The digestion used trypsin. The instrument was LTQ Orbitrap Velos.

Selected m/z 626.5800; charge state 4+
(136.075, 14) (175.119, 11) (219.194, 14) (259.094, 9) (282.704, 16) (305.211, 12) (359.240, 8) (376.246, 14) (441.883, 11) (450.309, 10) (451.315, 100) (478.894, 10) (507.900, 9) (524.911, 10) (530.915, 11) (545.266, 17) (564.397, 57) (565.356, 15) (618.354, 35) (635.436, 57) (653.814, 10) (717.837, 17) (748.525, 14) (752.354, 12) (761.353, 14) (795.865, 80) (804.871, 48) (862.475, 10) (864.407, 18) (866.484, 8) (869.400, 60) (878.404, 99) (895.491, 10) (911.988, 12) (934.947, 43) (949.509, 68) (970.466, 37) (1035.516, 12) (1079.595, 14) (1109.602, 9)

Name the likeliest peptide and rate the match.
1) (+304.21)-AQAFQHGM(+15.99)DQSSFLALK(+304.21) (prob. 90%)

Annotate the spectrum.
y2^2 (282.704), cleaved tag (305.211), b1 (376.246), y1 (451.315), y2 (564.397), y3 (635.436), b9^2 (653.814), b10^2 (717.837), y4 (748.525), b11-H2O^2 (752.354), b11^2 (761.353), b12-H2O^2 (795.865), b12^2 (804.871), b13-H2O^2 (869.400), b13^2 (878.404), b14^2 (934.947), b15^2 (970.466)

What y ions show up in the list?
y1, y2, y3 and y4.

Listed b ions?
b1, b9, b10, b11, b12, b13, b14 and b15.

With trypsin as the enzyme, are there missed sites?
Missed sites: 0.

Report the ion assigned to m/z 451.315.
Ion y1 is the peak at m/z 451.315: the last residue (K), charge 1+.